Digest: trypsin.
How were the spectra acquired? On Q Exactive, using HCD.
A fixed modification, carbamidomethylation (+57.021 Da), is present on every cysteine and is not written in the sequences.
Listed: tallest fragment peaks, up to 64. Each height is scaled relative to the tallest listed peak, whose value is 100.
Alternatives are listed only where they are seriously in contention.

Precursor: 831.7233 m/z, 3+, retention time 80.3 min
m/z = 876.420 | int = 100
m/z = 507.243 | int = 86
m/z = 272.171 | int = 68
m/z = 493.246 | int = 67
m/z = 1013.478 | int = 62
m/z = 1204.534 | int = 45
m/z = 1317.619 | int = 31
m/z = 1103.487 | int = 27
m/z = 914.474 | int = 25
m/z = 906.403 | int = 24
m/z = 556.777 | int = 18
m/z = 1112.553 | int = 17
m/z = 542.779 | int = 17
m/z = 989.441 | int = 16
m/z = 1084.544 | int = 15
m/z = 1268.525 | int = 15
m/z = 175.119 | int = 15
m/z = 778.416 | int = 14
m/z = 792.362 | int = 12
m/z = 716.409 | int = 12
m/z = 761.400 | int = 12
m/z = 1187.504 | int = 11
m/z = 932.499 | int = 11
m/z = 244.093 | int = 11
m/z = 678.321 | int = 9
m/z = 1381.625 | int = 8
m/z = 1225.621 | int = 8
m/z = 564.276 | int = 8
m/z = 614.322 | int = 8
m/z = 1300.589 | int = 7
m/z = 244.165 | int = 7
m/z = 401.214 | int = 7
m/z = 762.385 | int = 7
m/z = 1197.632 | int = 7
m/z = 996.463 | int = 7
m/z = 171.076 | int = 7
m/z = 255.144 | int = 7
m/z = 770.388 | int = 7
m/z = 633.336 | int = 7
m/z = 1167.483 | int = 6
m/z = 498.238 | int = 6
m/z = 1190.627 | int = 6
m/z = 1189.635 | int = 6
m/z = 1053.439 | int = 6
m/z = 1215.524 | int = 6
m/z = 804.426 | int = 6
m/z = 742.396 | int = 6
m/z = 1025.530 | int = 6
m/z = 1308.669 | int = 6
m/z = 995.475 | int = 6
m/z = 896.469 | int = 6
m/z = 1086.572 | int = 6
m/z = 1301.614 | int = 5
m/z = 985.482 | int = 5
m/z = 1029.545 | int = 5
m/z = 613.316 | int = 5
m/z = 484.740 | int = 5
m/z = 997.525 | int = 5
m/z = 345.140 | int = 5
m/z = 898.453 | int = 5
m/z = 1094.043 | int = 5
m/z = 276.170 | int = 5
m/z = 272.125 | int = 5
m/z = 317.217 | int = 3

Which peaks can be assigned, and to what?
y1+ 175.119
y2+ 272.171
y3+ 401.214
y4+ 564.276
y5+ 678.321
y6+ 792.362
y7+ 906.403
y8+ 1053.439
y9+ 1167.483
y10+ 1268.525
y11+ 1381.625
b2+ 244.093
b3+ 345.140
b5+ 614.322
b6+ 761.400
b7+ 876.420
b8+ 1013.478
b8++ 507.243
b9+ 1112.553
b9++ 556.777
b10+ 1225.621
b10++ 613.316
y2-NH3+ 255.144
y8-CH4SO+ 989.441
y9-CH4SO+ 1103.487
y10-CH4SO+ 1204.534
y11-CH4SO+ 1317.619
b8-H2O+ 995.475
b8-H2O++ 498.238
b11-H2O+ 1308.669
a8+ 985.482
a9+ 1084.544
a10+ 1197.632

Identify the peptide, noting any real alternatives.
DQTIRFDHVITNM[+15.9949]NNNYEPR [almost certain, 99%]

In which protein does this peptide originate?
Complement C1q subcomponent subunit B (C1QB, P02746), residues 137 to 156.

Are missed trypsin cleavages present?
1 in total, after R5.

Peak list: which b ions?
b2, b3, b5, b6, b7, b8, b9 and b10.

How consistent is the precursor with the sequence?
The theoretical value, m/z 831.7240, yields a relative error of -0.9 ppm.